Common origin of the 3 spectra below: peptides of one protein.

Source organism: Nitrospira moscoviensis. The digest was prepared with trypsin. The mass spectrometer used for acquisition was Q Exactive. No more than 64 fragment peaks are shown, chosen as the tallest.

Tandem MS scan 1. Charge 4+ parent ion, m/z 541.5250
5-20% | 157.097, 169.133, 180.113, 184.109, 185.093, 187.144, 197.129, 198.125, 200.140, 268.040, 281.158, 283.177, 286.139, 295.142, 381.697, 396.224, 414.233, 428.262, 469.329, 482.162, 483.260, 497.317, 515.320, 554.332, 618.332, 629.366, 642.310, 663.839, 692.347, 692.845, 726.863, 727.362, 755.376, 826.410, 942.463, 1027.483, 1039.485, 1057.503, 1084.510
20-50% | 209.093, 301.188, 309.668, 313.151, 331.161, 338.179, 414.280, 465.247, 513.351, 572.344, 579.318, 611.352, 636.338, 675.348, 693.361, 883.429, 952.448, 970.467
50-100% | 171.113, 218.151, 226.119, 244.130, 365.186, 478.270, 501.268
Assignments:
- 218.151: y2
- 365.186: y3
- 478.270: y4
- 579.318: y5
- 636.338: y6
- 693.361: y7
- 675.348: y14^2+
- 171.113: b2
- 286.139: b3
- 414.233: b4
- 501.268: b5
- 663.839: b13^2+
- 692.347: b14^2+
- 200.140: y2-18
- 301.188: y3-64
- 515.320: y5-64
- 281.158: y5-18^2+
- 572.344: y6-64
- 618.332: y6-18
- 309.668: y6-18^2+
- 629.366: y7-64
- 338.179: y7-18^2+
- 381.697: y8-18^2+
- 396.224: b4-18
- 483.260: b5-18
- 726.863: b15-18^2+
- 755.376: b16-18^2+
- 157.097: int. VG
- 185.093: int. SP
- 244.130: int. DK
- 313.151: int. DKS-18
- 331.161: int. DKS
- 692.845: b14^2+ isotope
- 727.362: b15-18^2+ isotope
Putative peptide: GLDKSPSEERVGAGSGGTLM(+15.99)AK
Match probability: 0.99

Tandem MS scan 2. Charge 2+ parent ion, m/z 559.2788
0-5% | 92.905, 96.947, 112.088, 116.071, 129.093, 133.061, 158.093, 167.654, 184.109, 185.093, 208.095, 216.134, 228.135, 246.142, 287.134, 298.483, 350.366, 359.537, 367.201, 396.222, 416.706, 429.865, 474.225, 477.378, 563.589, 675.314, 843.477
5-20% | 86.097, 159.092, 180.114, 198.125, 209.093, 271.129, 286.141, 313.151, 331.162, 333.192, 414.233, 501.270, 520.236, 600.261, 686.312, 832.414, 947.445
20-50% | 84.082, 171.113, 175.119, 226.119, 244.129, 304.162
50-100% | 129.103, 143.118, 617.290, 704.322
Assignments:
- 175.119: y1
- 304.162: y2
- 520.236: y4
- 617.290: y5
- 704.322: y6
- 832.414: y7
- 416.706: y7^2+
- 947.445: y8
- 474.225: y8^2+
- 171.113: b2
- 286.141: b3
- 414.233: b4
- 501.270: b5
- 158.093: y1-17
- 287.134: y2-17
- 600.261: y5-17
- 686.312: y6-18
- 396.222: b4-18
- 143.118: a2
- 185.093: int. SP
- 198.125: int. KS-18
- 216.134: int. KS
- 244.129: int. DK
- 313.151: int. DKS-18
- 331.162: int. DKS
- 84.082: immonium K-17
- 86.097: immonium L/I
- 112.088: immonium R-17
Putative peptide: GLDKSPSEER
Match probability: 0.99

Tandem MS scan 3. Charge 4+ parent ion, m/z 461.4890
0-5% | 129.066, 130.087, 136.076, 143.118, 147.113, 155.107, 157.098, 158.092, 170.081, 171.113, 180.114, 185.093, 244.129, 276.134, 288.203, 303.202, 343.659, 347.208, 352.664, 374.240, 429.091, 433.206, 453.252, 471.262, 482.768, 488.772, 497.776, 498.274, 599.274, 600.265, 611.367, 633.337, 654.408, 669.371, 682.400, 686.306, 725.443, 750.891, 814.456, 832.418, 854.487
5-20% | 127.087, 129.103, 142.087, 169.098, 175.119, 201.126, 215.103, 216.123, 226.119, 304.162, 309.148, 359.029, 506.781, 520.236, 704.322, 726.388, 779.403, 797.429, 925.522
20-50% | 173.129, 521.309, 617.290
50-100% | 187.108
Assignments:
- 175.119: y1
- 304.162: y2
- 433.206: y3
- 520.236: y4
- 617.290: y5
- 309.148: y5^2+
- 704.322: y6
- 352.664: y6^2+
- 832.418: y7
- 750.891: y14^2+
- 779.403: y15^2+
- 215.103: b2
- 726.388: b8
- 158.092: y1-17
- 599.274: y5-18
- 600.265: y5-17
- 686.306: y6-18
- 343.659: y6-18^2+
- 187.108: a2
- 129.066: int. AG
- 143.118: int. VA-28
- 157.098: int. SP-28
- 171.113: int. VA
- 185.093: int. SP
- 244.129: int. DK
Putative peptide: DVAGGGLRGLDKSPSEER
Match probability: 0.99

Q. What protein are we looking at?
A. Peptidoglycan-associated protein (pal, A0A0K2GHI3).

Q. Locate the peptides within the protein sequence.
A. DVAGGGLRGLDKSPSEER (83-100), GLDKSPSEER (91-100), GLDKSPSEERVGAGSGGTLMAK (91-112).

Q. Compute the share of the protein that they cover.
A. Residue count: 30 covered of 246 total (12%).